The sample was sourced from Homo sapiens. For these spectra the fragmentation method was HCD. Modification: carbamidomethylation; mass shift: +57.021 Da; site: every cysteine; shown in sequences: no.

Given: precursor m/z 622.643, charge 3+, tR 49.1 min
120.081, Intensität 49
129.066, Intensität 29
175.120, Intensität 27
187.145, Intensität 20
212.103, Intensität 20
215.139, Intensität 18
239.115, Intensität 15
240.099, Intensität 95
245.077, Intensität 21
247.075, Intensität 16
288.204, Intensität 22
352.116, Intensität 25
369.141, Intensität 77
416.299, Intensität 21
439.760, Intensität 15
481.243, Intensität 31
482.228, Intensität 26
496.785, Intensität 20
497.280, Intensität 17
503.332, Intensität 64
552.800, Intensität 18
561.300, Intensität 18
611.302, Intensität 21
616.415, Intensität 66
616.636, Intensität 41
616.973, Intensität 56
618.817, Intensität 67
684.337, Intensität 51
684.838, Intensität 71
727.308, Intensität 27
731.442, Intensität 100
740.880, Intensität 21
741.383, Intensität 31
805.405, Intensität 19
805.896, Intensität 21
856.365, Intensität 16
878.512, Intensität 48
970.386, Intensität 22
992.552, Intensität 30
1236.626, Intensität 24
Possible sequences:
1) QQELMDENFDLSKRL, 99%
PTMs: none; Theoretical neutral mass: 1864.8989 Da; Intensity explained: 83%; Cleavages seen: 12 of 14; Measured neutral mass: 1864.907 Da
Labelled peaks:
immonium F: 120.081
b2-H2O: 239.115
b2-NH3: 240.099
internal DE: 245.077
internal MD: 247.075
y2: 288.204
b3-NH3: 369.141
y3: 416.299
y7++: 439.760
b4-H2O: 481.243
b4-NH3: 482.228
y8++: 496.785
y4: 503.332
y9++: 561.300
y5: 616.415
prec-H2O+++: 616.636
prec-NH3+++: 616.973
y10++: 618.817
y11++: 684.337
y11++ isotope: 684.838
b6-H2O: 727.308
y6: 731.442
y12++: 740.880
y12++ isotope: 741.383
y13++: 805.405
y7: 878.512
b8-H2O: 970.386
y8: 992.552
y10: 1236.626